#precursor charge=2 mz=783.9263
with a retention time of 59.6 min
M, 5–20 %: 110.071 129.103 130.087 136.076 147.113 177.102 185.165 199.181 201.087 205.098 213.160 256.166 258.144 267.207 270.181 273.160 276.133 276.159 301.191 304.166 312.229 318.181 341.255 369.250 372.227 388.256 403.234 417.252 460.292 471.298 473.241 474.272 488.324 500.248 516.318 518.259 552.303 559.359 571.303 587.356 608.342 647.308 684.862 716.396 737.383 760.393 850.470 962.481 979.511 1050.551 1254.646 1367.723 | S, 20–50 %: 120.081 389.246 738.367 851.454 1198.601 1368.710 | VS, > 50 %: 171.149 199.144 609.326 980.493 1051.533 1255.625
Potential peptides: {"VVLGFAELEGYLQ[Deamidated]K": 0.99}
Mods: deamidation on Q13 | Formula: C74H115N15O22 | Calculated monoisotopic mass: 1565.8341 Da | Mass error: +2.5 ppm | Share of listed intensity explained: 79% | From protein: Galactose mutarotase (GALM, Q96C23) | Protein positions: 55-68 | Precursor neutral mass: 1565.838 Da | Order taken from the database: Y11-L12
Peak annotations: 120.081 [immonium F]; 129.103 [y(1)-H2O]; 130.087 [y(1)-NH3]; 136.076 [immonium Y]; 147.113 [y(1)]; 171.149 [a(2)]; 177.102 [int GF-CO]; 185.165 [int VL-CO]; 199.144 [b(2)]; 201.087 [int AE]; 205.098 [int GF]; 213.160 [int VL]; 258.144 [y(2)-H2O]; 270.181 [int VLG]; 276.133 [int GFA]; 276.159 [y(2)]; 312.229 [b(3)]; 318.181 [int LGF]; 341.255 [a(4)]; 369.250 [b(4)]; 417.252 [int VLGF]; 488.324 [a(5)]; 516.318 [b(5)]; 552.303 [y(4)]; 559.359 [a(6)]; 587.356 [b(6)]; 609.326 [y(5)]; 684.862 [y(12)²⁺]; 716.396 [b(7)]; 738.367 [y(6)]; 851.454 [y(7)]; 962.481 [y(8)-H2O]; 980.493 [y(8)]; 1051.533 [y(9)]; 1198.601 [y(10)]; 1255.625 [y(11)]; 1368.710 [y(12)]

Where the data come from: The sample originates from Homo sapiens. The technique used to fragment the peptides was HCD.